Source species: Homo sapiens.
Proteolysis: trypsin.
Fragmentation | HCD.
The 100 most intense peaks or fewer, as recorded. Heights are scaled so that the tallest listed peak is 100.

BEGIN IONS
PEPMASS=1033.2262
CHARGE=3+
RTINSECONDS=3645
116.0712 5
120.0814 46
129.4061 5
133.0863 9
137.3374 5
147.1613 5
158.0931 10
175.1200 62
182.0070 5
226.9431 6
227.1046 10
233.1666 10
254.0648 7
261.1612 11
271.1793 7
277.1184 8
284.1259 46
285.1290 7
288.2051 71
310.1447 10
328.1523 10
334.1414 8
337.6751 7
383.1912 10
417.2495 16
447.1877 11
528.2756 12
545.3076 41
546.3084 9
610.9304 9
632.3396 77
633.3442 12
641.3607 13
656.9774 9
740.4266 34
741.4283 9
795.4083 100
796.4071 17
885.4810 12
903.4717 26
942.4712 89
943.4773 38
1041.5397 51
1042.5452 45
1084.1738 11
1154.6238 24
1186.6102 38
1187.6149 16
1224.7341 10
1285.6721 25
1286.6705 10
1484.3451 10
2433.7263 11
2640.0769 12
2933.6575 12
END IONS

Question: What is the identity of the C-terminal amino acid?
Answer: R = arginine.

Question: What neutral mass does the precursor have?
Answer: It comes to 3096.657 Da, via (m/z − 1.00728) × 3.

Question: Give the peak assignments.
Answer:
795.4083	y6
942.4712	y7
632.3396	y5
288.2051	y2
175.1200	y1
1041.5397	y8
120.0814	imm F
284.1259	internal-PAD
1042.5452	y8 isotope
545.3076	y4
943.4773	y7 isotope
1186.6102	b11
740.4266	b7
903.4717	b8
1285.6721	b12
1154.6238	y9
796.4071	y6 isotope
1187.6149	b11 isotope
417.2495	y3
641.3607	b6
885.4810	b8-H2O
528.2756	y4-NH3
633.3442	y5 isotope
261.1612	internal-LF
447.1877	internal-YPAD
1286.6705	b12 isotope
233.1666	internal-LF-CO
227.1046	internal-PE
158.0931	y1-NH3
328.1523	internal-PET
546.3084	y4 isotope
741.4283	b7 isotope
334.1414	internal-FEG
277.1184	internal-FE
285.1290	internal-PAD isotope
271.1793	y2-NH3

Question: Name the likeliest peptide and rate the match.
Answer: LPETTVVYPADVVLFEGILVFYSQEIR - confident, 99%